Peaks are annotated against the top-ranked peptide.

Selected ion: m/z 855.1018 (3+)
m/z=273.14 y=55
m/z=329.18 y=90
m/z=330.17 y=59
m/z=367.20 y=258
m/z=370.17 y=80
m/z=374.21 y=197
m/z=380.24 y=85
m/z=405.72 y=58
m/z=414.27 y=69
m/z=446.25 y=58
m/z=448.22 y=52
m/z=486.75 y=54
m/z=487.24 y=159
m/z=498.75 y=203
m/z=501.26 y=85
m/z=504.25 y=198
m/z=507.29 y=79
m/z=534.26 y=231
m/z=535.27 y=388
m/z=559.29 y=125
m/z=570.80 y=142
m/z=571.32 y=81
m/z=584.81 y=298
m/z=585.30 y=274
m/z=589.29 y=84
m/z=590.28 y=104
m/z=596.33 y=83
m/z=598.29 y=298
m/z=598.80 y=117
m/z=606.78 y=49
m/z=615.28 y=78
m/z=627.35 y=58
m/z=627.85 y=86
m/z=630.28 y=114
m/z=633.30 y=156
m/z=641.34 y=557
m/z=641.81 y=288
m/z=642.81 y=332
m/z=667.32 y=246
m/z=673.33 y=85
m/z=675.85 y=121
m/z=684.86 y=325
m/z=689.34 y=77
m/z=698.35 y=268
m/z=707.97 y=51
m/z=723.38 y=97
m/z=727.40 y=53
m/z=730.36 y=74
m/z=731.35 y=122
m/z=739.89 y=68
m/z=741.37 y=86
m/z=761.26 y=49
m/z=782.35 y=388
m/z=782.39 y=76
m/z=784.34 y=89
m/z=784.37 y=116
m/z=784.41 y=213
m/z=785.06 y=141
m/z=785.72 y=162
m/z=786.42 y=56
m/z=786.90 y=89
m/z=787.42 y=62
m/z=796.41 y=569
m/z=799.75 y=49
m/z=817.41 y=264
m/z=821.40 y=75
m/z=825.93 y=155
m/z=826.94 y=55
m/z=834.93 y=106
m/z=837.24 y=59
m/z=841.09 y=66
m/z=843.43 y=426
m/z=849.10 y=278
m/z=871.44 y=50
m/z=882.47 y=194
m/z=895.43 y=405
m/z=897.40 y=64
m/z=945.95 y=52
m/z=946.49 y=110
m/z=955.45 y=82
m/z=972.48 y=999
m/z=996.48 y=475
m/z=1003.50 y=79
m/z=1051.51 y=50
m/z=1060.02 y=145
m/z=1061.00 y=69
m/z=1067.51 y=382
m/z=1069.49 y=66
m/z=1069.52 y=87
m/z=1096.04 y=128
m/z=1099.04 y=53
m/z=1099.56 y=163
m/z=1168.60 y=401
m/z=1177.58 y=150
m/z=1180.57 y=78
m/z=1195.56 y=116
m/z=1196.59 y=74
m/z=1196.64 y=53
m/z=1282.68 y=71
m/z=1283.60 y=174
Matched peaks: internal ISQ at 329.18 | internal TID at 330.17 | y3 at 367.20 | b3 at 374.21 | y7++ at 448.22 | y4-NH3 at 487.24 | y8++ at 498.75 | y4 at 504.25 | y9++ at 534.26 | b5 at 559.29 | y10-H2O++ at 589.29 | y10++ at 598.29 | y11-NH3++ at 633.30 | y11++ at 641.81 | y5 at 667.32 | b6 at 673.33 | y12-H2O++ at 689.34 | y12++ at 698.35 | b7 at 730.36 | y6 at 782.35 | y14-H2O++ at 787.42 | y14++ at 796.41 | b8 at 843.43 | prec-H2O+++ at 849.10 | y7 at 895.43 | b9-NH3 at 955.45 | b9 at 972.48 | y8 at 996.48 | b10-H2O at 1051.51 | y19++ at 1060.02 | y9 at 1067.51 | b10 at 1069.52 | b20++ at 1099.04 | b11 at 1168.60 | y10-H2O at 1177.58 | b21++ at 1180.57 | y10 at 1195.56
Best match: LPYANNGLEPVISQATIDYHYGK (0.75) / PLYANNGLEPVISQATIDYHYGK (0.25)

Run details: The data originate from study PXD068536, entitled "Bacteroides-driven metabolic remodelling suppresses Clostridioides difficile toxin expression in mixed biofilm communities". The sample material stems from Phocaeicola dorei CL02T00C15. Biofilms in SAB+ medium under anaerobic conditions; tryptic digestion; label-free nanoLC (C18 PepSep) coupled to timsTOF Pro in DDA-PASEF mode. The sample: strain: CL02T00C15; medium: SAB+ broth. The protease used was trypsin. Which instrument? timsTOF Pro.